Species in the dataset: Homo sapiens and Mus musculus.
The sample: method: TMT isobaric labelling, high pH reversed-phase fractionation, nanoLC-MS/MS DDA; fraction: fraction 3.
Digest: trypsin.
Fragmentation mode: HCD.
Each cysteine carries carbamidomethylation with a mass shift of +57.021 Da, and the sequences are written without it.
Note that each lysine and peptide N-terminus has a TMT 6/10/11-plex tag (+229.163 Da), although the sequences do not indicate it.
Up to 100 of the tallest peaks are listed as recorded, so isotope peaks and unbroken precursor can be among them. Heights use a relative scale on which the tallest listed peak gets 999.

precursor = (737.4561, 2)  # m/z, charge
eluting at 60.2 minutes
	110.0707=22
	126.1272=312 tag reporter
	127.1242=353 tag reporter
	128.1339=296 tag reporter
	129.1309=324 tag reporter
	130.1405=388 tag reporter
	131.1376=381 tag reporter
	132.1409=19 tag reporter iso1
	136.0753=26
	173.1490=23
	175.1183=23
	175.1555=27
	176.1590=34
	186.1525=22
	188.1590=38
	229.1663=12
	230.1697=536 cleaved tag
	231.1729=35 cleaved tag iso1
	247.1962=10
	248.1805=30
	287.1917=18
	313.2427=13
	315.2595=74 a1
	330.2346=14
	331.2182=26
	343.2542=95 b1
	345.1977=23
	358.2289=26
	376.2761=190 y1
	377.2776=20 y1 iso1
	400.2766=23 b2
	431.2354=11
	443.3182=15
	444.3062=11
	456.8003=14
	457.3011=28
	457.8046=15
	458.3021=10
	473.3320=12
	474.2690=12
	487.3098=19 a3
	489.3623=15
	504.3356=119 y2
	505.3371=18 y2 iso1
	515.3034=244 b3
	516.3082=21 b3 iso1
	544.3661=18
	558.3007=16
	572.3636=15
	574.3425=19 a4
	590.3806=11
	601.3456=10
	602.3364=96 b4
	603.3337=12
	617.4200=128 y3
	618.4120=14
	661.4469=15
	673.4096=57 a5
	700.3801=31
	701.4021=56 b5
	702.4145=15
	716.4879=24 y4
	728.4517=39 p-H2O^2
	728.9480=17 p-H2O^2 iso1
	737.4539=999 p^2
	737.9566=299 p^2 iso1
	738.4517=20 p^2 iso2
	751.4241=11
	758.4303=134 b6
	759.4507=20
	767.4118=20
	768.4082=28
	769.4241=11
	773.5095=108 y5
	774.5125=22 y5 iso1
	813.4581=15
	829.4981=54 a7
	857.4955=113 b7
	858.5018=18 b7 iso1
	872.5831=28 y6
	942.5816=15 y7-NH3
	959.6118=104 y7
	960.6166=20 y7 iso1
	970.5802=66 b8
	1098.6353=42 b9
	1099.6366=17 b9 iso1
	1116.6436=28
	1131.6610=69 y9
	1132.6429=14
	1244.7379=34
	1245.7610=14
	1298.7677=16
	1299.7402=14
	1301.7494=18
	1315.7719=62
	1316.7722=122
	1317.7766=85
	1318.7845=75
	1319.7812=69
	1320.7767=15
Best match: LGDSVGVLQK
Assignment confidence: 0.99
Other possibilities: -
Modified residues: only the fixed ones
Chemical formula: C60[13C]8H118N14[15N]2O19
Calculated mass: 1472.8968 Da
Intensity explained: 82%
Bonds covered: 9 of 9
Source protein: Protein phosphatase Slingshot homolog 2 (Ssh2, Q5SW75)
Protein positions: 1192-1201
Species: Mus musculus
Order taken from the database: none